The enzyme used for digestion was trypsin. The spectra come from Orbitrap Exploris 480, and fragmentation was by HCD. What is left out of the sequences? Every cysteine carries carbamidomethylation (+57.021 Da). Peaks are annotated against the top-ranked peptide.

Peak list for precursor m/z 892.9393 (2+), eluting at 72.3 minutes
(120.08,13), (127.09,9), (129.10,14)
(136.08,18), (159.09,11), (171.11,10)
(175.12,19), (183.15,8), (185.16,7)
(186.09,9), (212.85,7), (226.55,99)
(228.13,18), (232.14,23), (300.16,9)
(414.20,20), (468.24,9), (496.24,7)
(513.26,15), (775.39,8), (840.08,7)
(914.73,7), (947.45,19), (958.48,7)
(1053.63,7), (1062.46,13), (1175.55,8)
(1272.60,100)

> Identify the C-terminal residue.
R = arginine.

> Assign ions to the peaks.
y12 1272.60 | y2 232.14 | b4 414.20 | y9 947.45 | y1 175.12 | internal-LN 228.13 | b5 513.26 | y10 1062.46 | b3 300.16 | y7 775.39 | y11 1175.55 | b5-17 496.24

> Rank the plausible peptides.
{"ADLNVPLDGDVITDDGR": "99%"}

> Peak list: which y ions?
y1, y2, y7, y9, y10, y11 and y12.

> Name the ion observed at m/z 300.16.
Ion b3 is the peak at m/z 300.16: the first 3 residues (ADL), charge 1+.

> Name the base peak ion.
The ion y12 accounts for m/z 1272.60: the last 12 residues (PLDGDVITDDGR), charge 1+.